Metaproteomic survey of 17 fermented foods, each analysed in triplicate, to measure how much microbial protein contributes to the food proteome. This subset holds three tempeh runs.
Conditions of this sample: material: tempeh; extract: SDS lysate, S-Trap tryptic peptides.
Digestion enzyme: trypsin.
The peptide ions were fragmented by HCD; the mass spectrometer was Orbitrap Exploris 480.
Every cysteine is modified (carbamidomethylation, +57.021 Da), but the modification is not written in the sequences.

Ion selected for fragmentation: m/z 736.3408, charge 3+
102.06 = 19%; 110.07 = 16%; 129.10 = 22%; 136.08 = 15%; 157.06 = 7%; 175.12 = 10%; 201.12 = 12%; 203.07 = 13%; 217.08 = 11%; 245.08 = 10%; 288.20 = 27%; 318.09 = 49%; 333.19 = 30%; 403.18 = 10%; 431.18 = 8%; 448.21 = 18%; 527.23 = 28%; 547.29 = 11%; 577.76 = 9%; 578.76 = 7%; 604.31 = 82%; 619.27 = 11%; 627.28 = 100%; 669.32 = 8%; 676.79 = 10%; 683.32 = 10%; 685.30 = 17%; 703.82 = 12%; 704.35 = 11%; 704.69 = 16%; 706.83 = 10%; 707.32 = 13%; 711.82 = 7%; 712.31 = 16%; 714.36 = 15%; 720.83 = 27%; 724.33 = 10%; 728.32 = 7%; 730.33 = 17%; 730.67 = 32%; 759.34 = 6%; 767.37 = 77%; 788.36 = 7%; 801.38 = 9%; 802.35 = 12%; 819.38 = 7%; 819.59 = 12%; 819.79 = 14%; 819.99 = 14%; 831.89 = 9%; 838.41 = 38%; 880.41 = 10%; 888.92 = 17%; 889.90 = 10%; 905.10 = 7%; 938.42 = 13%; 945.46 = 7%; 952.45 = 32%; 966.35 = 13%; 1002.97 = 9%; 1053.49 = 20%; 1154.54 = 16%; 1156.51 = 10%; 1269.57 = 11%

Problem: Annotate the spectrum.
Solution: y_1 +R = 175.12 | y_3 +TG = 333.19 | y_4 +D = 448.21 | y_5 +V = 547.29 | y_6 +G = 604.31 | y_7 +Y = 767.37 | y_8 +A = 838.41 | y_9 +N = 952.45 | y_10 +T = 1053.49 | y_11 +T = 1154.54 | y_12 +D = 1269.57 | y_13++ +H = 703.82 | y_15++ +KQ = 831.89 | y_16++ +N = 888.92 | y_17++ +I = 945.46 | y_18++ +D = 1002.97 | y_19+++ +D = 707.32 | b_2 +SD = 203.07 | b_3 +D = 318.09 | b_4 +I = 431.18 | b_7 +NKQ = 801.38 | b_8 +H = 938.42 | b_9++ +D = 527.23 | b_10++ +T = 577.76 | b_12++ +TN = 685.30 | b_13++ +A = 720.83 | b_14++ +Y = 802.35 | b_16++ +GV = 880.41 | y_14-NH3++ = 759.34 | b_11-H2O++ = 619.27 | b_12-NH3++ = 676.79 | b_13-H2O++ = 711.82 | b_13-NH3++ = 712.31 | a_4 = 403.18 | precursor-H2O+++ = 730.33 | precursor-NH3+++ = 730.67 | DT internal = 217.08 | immonium H = 110.07 | immonium Y = 136.08

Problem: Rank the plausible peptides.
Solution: {"SDDINKQHDTTNAYGVDTGR": "firm"}